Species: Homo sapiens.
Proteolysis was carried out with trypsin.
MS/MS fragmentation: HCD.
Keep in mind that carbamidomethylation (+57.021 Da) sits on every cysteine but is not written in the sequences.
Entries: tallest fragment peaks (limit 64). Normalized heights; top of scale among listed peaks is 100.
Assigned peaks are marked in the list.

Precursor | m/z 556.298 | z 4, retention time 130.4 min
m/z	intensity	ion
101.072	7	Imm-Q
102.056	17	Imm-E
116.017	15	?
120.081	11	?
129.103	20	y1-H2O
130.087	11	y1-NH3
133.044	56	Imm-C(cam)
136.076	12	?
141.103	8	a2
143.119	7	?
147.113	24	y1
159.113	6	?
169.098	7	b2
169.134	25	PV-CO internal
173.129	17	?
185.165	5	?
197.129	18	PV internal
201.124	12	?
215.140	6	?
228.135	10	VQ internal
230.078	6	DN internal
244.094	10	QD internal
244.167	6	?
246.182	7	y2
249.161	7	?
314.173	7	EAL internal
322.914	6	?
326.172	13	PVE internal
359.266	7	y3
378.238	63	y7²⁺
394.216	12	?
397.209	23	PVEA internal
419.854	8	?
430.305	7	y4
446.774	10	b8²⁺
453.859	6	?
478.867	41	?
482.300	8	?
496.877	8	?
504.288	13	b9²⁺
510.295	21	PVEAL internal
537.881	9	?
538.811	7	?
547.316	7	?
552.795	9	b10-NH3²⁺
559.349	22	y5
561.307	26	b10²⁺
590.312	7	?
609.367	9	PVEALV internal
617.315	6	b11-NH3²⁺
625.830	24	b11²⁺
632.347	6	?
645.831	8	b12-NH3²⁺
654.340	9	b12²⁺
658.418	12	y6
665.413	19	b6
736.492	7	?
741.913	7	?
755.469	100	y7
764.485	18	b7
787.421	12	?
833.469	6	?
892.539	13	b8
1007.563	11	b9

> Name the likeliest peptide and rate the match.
{"APLRVQVQDNEGCPVEALVK": "99%"}

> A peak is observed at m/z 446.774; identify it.
The signal at m/z 446.774 corresponds to b8²⁺, namely the first 8 residues (APLRVQVQ), charge 2+.

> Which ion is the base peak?
The ion at m/z 755.469 is y7, corresponding to the last 7 residues (PVEALVK), charge 1+.

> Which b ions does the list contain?
b2, b6, b7, b8, b9, b10, b11 and b12.

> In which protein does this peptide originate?
Filamin-A (FLNA, P21333), residues 705 to 724.